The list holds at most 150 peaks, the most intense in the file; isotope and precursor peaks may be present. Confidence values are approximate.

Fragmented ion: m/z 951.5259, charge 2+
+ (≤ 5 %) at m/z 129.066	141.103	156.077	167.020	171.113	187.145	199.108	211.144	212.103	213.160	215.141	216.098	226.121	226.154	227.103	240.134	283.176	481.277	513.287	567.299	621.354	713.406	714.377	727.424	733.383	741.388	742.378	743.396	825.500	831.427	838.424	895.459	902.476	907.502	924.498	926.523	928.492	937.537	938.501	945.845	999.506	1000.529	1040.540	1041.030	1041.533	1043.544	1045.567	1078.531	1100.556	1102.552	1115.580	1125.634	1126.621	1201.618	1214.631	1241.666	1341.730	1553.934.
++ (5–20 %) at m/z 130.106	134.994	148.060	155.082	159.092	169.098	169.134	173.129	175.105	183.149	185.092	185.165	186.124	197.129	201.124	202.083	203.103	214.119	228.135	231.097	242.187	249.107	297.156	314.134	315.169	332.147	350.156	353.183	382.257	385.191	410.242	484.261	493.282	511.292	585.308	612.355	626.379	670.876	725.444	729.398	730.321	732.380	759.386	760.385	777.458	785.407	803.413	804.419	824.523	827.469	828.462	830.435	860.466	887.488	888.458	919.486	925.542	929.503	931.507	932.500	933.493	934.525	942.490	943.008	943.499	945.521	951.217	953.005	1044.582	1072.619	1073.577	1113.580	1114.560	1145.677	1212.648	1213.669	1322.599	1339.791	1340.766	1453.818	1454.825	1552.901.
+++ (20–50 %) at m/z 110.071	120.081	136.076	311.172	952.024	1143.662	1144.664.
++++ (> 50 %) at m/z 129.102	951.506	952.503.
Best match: VLKPGMVVTFAPVNVTTE (prob. 0.99)
Modifications: none | Precursor error: +2.1 ppm | Bonds covered: 12 of 17 | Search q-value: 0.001 | Precursor neutral mass: 1901.037 Da
Ions assigned:
ion	m/z
imm(F)	120.08
y1	148.06
a2	185.17
b2	213.16
y2-H2O	231.10
y2	249.11
internal KPG	283.18
internal NVT-H2O	297.16
internal PVN	311.17
internal NVT	315.17
y3-H2O	332.15
y3	350.16
internal PGMV	385.19
internal PVNV	410.24
internal PGMVV	484.26
internal PGMVVT	585.31
b12-NH3 2+	612.36
b6	626.38
b7	725.44
b14 2+	727.42
y7-H2O	741.39
y7	759.39
y7 M+1	760.39
b16 2+	827.47
y8	830.44
b9	925.54
p-NH3 2+	943.01
b10	1072.62
y10	1078.53
b11-H2O	1125.63
b11-NH3	1126.62
b11	1143.66
b11 M+1	1144.66
b13	1339.79
b14	1453.82
b14 M+1	1454.83
b15	1552.90

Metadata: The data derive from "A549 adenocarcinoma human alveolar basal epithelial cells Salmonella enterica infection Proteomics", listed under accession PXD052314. Organisms in this study: Escherichia coli and Homo sapiens. Conditions of this sample: strain: A549; material: cells. Protease treatment was omitted before the peptides were measured. Spectra from Orbitrap Exploris 480, fragmentation method HCD.